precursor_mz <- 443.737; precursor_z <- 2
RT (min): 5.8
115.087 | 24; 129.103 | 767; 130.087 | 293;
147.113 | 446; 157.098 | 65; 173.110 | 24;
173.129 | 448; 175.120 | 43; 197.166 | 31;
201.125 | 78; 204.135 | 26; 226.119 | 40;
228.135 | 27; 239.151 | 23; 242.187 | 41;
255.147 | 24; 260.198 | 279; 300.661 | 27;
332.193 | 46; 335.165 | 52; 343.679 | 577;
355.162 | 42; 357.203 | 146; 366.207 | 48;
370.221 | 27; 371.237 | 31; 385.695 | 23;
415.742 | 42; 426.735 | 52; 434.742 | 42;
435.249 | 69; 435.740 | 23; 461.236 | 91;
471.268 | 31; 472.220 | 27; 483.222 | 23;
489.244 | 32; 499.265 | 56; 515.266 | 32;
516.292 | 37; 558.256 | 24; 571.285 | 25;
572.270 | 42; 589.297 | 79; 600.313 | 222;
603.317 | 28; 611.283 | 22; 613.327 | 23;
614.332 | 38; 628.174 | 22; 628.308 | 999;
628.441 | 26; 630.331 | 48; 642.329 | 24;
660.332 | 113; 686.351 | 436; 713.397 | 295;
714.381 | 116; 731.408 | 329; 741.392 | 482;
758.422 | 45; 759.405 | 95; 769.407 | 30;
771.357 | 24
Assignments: 129.103 y1-H2O, 343.679 y6²⁺, 173.129 a2, 147.113 y1, 686.351 y6, 130.087 y1-NH3, 461.236 y4, 589.297 y5, 201.125 b2, 335.165 y6-NH3²⁺, 332.193 y3, 355.162 int(PQE), 572.270 y5-NH3, 204.135 y2, 571.285 y5-H2O, 483.222 int(PQEQ)
Top hit: SLPQEQGK - 99%
Mods: none | Monoisotopic mass: 885.4556 Da | Matched intensity: 44% | Backbone bonds with an ion: 6 of 7 | Source protein: Endonuclease, Uma2 (Restriction endonuclease fold) (DEACI_0121, A0A8S0Y1I0) | Residues: 2-9 | Taxon: Acididesulfobacillus acetoxydans | Neutral mass: 885.459 Da
Looks chimeric with: GVGREELK/2 at m/z 444.25, with 157.098 b2, 260.198 y2, 370.221 b4, 499.265 b5, 628.308 b6, 731.408 y6, 741.392 b7

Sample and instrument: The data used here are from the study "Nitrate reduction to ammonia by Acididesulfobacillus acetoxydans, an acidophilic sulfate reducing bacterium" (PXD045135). Species of origin: Acididesulfobacillus acetoxydans. Sample conditions: strain: DSM 29876; material: cells; medium: anoxic basal medium with glycerol and yeast extract; time: mid-exponential phase; treatment: nitrate as electron acceptor (20 mM nitrate). The digesting enzyme was trypsin. Instrument = Orbitrap Exploris 480; fragmentation = HCD.